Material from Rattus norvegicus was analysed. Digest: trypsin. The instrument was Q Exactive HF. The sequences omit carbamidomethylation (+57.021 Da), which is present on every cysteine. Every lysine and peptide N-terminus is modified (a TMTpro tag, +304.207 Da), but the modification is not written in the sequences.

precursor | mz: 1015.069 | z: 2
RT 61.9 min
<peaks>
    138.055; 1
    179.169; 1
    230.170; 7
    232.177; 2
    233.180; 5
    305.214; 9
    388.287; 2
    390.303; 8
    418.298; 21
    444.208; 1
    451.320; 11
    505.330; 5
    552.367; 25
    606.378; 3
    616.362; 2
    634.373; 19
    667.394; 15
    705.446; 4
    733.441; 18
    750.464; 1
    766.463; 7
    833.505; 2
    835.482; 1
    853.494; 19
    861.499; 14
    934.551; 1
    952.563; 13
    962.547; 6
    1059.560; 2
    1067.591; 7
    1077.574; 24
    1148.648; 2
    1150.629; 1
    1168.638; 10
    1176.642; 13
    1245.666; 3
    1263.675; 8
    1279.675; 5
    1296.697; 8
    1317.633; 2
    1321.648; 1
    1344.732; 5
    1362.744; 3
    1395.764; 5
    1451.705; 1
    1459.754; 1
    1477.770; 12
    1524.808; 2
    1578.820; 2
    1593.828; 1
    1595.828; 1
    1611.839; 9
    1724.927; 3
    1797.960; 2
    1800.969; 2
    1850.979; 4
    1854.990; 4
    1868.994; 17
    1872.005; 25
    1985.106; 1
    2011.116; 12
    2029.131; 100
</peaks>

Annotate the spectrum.
m/z 305.21: intact tag
m/z 390.30: a1
m/z 418.30: b1
m/z 444.21: int SEVQ
m/z 451.32: y1
m/z 505.33: b2
m/z 552.37: y2
m/z 606.38: a3
m/z 616.36: b3-H2O
m/z 634.37: b3
m/z 667.39: y3
m/z 705.45: a4
m/z 733.44: b4
m/z 766.46: y4
m/z 833.51: a5
m/z 835.48: y5-H2O
m/z 853.49: y5
m/z 861.50: b5
m/z 934.55: y6-H2O
m/z 952.56: y6
m/z 962.55: b6
m/z 1059.56: b7-H2O
m/z 1067.59: y7
m/z 1077.57: b7
m/z 1148.65: a8
m/z 1150.63: y8-H2O
m/z 1168.64: y8
m/z 1176.64: b8
m/z 1245.67: b9-H2O
m/z 1263.68: b9
m/z 1279.68: y9-NH3
m/z 1296.70: y9
m/z 1344.73: b10-H2O
m/z 1362.74: b10
m/z 1395.76: y10
m/z 1459.75: b11-H2O
m/z 1477.77: b11
m/z 1524.81: y11
m/z 1578.82: b12
m/z 1593.83: y12-H2O
m/z 1611.84: y12
m/z 2029.13: precursor

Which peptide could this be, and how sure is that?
{"ISEVQTDVSVDTK": "confident"}

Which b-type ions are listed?
b1, b2, b3, b4, b5, b6, b7, b8, b9, b10, b11 and b12.

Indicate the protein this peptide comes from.
Twinfilin-1 (Twf1, Q5RJR2), residues 159 to 171.